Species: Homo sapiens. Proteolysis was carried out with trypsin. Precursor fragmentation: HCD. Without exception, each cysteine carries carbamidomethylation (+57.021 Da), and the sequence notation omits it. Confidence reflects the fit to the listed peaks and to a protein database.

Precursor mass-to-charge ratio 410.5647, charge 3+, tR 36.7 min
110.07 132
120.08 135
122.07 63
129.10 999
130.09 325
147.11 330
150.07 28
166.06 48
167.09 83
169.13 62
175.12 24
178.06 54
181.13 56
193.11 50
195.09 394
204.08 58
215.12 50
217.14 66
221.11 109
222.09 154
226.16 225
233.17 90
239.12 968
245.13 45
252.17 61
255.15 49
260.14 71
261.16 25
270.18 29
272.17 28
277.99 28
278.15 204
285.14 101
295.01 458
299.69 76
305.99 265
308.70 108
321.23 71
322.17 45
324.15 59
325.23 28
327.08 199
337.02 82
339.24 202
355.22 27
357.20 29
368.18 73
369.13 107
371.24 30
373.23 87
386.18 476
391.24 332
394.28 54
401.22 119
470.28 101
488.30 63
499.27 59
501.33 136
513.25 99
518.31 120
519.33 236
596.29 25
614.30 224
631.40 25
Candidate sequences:
  THFLDPKLMK, 99%
PTMs: none
Molecular formula: C57H92N14O14S
Precursor error: +6.9 ppm
Protein: Acyl-coenzyme A thioesterase THEM4 (THEM4, Q5T1C6)
Residues: 92-101
Taxon: Homo sapiens
Neutral mass: 1228.672 Da
Stretches of unproven order: T1-H2
Annotation:
y_1	147.11
y_2	278.15
y_3	391.24
y_4	519.33
y_5++	308.70
b_2	239.12
b_3	386.18
b_4	499.27
b_5	614.30
y_1-H2O	129.10
y_1-NH3	130.09
y_2-H2O	260.14
y_3-H2O	373.23
y_4-H2O	501.33
b_2-H2O	221.11
b_3-H2O	368.18
internal LM-CO	217.14
internal PK	226.16
internal FL-CO	233.17
internal LM	245.13
internal FL	261.16
internal HF	285.14
internal PKL	339.24
internal PKLM	470.28
internal HFLD	513.25
imm H	110.07
imm F	120.08